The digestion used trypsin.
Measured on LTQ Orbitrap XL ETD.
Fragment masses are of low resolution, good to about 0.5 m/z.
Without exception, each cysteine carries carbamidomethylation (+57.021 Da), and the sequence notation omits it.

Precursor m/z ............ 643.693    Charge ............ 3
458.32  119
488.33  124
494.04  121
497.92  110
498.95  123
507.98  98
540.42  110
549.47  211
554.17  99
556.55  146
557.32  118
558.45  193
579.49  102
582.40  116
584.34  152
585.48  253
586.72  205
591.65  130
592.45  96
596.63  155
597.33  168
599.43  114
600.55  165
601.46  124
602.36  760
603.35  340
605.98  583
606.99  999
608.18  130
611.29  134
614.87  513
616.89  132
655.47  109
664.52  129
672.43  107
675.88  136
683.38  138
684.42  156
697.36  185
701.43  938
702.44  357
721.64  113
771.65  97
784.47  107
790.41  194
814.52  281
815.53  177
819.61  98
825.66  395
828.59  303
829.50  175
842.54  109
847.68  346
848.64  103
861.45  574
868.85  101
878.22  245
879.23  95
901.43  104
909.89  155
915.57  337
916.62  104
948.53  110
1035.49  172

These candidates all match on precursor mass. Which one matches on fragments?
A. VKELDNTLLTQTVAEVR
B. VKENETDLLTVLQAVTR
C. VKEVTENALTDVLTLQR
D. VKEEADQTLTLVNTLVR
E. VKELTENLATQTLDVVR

D (VKEEADQTLTLVNTLVR). b and y ions that find a matching peak: 5 for A, 6 for B, 4 for C, 17 for D and 11 for E.

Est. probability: 0.99
Fragment ions: y4 = 488.33; y5 = 602.36; y6 = 701.43; y7 = 814.52; b6 = 672.43; b8 = 901.43; b9^2 = 507.98; b10^2 = 558.45; b11^2 = 614.87; b12^2 = 664.52; b13^2 = 721.64; b15^2 = 828.59; b16^2 = 878.22; b11-H2O^2 = 605.98; y8^2 or a4 = 458.32; y8 or y16^2 = 915.57; y5 isotope = 603.35; y6 isotope = 702.44; y7 isotope = 815.53